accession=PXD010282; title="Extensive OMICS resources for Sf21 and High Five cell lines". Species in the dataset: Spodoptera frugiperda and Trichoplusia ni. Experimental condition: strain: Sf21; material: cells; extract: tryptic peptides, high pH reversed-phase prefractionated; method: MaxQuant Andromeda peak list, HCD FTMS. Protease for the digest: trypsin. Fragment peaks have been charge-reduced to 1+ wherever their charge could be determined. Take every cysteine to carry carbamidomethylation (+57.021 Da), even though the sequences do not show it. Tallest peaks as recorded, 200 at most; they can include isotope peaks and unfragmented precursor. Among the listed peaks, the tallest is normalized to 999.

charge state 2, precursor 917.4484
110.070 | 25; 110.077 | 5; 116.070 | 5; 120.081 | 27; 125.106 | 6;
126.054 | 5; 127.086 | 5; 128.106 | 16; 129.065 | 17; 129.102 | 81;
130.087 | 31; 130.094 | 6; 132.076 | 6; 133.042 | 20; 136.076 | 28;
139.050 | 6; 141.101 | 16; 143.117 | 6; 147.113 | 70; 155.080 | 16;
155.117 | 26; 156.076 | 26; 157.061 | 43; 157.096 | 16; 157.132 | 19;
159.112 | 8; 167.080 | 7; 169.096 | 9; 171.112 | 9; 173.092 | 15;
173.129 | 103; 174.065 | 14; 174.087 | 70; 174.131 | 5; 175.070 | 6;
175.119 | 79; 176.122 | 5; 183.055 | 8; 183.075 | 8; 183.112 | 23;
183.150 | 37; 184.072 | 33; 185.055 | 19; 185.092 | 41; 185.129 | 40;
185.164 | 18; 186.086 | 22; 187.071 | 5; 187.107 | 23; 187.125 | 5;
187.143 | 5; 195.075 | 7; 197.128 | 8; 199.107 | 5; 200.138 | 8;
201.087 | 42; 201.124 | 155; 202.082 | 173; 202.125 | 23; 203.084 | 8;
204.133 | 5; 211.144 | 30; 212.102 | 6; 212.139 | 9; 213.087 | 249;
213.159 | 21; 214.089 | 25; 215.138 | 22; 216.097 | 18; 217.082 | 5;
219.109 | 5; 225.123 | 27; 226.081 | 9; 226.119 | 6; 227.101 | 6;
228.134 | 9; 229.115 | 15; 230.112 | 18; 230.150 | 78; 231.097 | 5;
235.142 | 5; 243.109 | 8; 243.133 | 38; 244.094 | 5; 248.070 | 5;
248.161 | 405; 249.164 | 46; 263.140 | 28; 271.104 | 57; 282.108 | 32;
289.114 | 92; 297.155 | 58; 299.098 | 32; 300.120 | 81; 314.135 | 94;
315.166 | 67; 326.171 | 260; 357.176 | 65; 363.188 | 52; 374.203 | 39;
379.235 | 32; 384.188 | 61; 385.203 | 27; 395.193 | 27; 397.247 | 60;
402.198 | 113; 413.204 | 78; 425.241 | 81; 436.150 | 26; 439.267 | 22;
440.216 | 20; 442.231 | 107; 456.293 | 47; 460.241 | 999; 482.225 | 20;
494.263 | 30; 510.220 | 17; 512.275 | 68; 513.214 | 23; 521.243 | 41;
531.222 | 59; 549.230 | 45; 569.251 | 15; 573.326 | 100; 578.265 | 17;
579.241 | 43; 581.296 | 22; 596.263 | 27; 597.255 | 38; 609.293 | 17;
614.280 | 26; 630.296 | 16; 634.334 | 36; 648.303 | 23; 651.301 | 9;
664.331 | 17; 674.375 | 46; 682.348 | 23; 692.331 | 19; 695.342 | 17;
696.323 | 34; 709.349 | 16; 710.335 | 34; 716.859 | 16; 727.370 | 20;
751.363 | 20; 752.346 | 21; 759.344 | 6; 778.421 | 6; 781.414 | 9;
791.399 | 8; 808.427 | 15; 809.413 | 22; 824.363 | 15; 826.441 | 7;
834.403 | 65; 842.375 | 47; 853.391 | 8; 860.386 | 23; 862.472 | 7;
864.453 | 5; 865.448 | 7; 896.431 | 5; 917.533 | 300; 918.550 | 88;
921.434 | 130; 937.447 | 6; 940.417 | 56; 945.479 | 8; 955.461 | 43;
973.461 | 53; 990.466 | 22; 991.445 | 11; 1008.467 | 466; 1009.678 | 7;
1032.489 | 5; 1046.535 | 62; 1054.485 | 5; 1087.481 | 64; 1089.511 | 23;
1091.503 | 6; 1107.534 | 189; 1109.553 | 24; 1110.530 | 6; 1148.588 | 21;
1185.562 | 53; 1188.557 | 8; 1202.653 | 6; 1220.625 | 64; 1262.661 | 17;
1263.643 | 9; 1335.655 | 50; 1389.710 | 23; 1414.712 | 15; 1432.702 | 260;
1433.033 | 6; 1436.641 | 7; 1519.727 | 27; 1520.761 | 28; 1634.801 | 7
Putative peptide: LSNSPDLVSSCTLPDTK (confidence 0.99)
PTMs: only the fixed ones; Chemical formula: C76H128N20O30S; Precursor error: -0.2 ppm; Explained intensity: 68%; From protein: Disintegrin and metalloproteinase domain-containing protein 12 isoform X1 (LOC118270259, A0A9R0EXR1); Protein positions: 1423-1439; Protein's organism: Spodoptera frugiperda; Stretches of unproven order: L1-S2
Explained peaks: 460.241 [y4], 1008.467 [y9], 248.161 [y2], 1432.702 [y13], 326.171 [internal PDL], 213.087 [internal PD], 1107.534 [y10], 202.082 [internal SN], 201.124 [b2], 921.434 [y8], 402.198 [b4], 442.231 [y4-H2O], 173.129 [a2], 573.326 [y5], 314.135 [internal PDT], 289.114 [internal SNS], 300.120 [internal SPD], 425.241 [internal PDLV], 129.102 [y1-H2O], 413.204 [internal SPDL], 230.150 [y2-H2O], 174.087 [internal SN-CO], 147.113 [y1], 512.275 [internal PDLVS], 315.166 [b3], 834.403 [y7], 1220.625 [y11], 384.188 [b4-H2O], 297.155 [b3-H2O], 271.104 [internal SNS-H2O], 363.188 [y3], 1335.655 [y12], 674.375 [y6], 249.164 [y2 13C], 157.061 [internal SS-H2O], 185.092 [internal SP], 374.203 [a4], 597.255 [b6-NH3], 183.150 [internal LP-CO], 710.335 [b7-NH3], 184.072 [internal SN-H2O], 282.108 [internal SPD-H2O], 130.087 [y1-NH3], 211.144 [internal LP], 596.263 [b6-H2O], 1519.727 [y14], 614.280 [b6], 436.150 [internal SSCT], 214.089 [internal PD 13C], 183.112 [b2-H2O], 202.125 [b2 13C], 187.107 [internal VS], 215.138 [internal TL], 990.466 [y9-H2O], 213.159 [internal LV], 133.042 [imm(C(cam))], 751.363 [y14-H2O^2], 482.225 [b5-NH3], 185.164 [internal LV-CO], 716.859 [y13^2], 157.096 [internal SP-CO], 709.349 [b7-H2O], 808.427 [b8-H2O], 991.445 [y9-NH3], 169.096 [internal VS-H2O], 203.084 [internal SN 13C], 197.128 [internal TL-H2O], 159.112 [internal VS-CO], 167.080 [internal SP-H2O], 175.070 [internal SS], 896.431 [b9-NH3], 217.082 [internal DT], 248.070 [internal SC], 187.143 [internal TL-CO], 174.131 [a2 13C]